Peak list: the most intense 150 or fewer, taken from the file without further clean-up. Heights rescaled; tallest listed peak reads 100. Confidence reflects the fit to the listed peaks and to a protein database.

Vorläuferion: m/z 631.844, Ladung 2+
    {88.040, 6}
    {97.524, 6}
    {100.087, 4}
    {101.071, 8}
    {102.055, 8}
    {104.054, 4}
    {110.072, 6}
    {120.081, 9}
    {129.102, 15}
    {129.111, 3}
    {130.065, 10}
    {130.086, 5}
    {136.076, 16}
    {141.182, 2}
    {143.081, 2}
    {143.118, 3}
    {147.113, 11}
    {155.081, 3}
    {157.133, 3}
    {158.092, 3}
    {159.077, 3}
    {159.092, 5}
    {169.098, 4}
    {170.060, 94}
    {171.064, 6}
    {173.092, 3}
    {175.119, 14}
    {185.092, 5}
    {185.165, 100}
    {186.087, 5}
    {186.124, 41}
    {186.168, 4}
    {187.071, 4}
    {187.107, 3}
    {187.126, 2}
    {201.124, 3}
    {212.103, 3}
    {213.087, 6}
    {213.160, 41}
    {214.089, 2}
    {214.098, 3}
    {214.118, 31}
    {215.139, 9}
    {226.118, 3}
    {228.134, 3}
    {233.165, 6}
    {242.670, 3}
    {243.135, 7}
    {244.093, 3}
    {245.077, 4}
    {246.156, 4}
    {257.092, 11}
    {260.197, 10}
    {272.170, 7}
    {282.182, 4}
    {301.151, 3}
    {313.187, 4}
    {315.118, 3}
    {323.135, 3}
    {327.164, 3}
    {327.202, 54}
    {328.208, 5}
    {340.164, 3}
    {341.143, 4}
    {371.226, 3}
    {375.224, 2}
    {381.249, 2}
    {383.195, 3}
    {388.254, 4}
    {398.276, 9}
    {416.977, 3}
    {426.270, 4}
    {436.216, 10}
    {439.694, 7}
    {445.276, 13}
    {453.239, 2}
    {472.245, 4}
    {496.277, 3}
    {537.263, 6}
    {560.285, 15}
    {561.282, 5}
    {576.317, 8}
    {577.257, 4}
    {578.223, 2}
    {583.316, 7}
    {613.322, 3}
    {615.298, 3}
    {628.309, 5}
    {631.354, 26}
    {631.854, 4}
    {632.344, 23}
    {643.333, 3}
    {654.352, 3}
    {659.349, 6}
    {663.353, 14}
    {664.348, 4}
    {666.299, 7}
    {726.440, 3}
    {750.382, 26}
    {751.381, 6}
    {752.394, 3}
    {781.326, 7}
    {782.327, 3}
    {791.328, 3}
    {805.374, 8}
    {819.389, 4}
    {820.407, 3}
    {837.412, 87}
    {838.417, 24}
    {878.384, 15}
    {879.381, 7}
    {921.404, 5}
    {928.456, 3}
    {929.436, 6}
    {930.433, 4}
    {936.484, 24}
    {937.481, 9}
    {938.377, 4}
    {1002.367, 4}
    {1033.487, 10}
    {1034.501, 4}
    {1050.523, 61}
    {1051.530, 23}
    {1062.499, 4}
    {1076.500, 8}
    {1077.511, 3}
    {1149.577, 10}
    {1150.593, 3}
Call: IVNVSSSMGQLK [secure]
Theoretical neutral mass: 1261.6700 Da
Intensity explained: 53%
Bonds covered: 10 of 11
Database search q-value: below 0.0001
Fragment matches: imm(Q) = 101.071, imm(M) = 104.054, y1-H2O = 129.102, y1-NH3 = 130.086, y1 = 147.113, internal GQ-CO = 158.092, internal VS-H2O = 169.098, a2 = 185.165, internal GQ = 186.087, internal VN-CO = 186.124, a2 13C = 186.168, internal VS = 187.107, b2 = 213.160, internal VN = 214.118, y2 = 260.197, internal NVS = 301.151, internal VNV = 313.187, b3 = 327.202, b3 13C = 328.208, y3-NH3 = 371.226, y3 = 388.254, a4 = 398.276, b4 = 426.270, y4 = 445.276, b5-NH3 = 496.277, y5 = 576.317, y6 = 663.353, y7 = 750.382, y7 13C = 751.381, y8 = 837.412, y8 13C = 838.417, y9 = 936.484, y9 13C = 937.481, y10 = 1050.523, y10 13C = 1051.530

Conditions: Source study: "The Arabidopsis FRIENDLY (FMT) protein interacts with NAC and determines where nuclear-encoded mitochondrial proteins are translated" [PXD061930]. Sample organism: Arabidopsis thaliana. The protein sample was treated with trypsin for digestion. Mass spectrometer: Q Exactive Plus.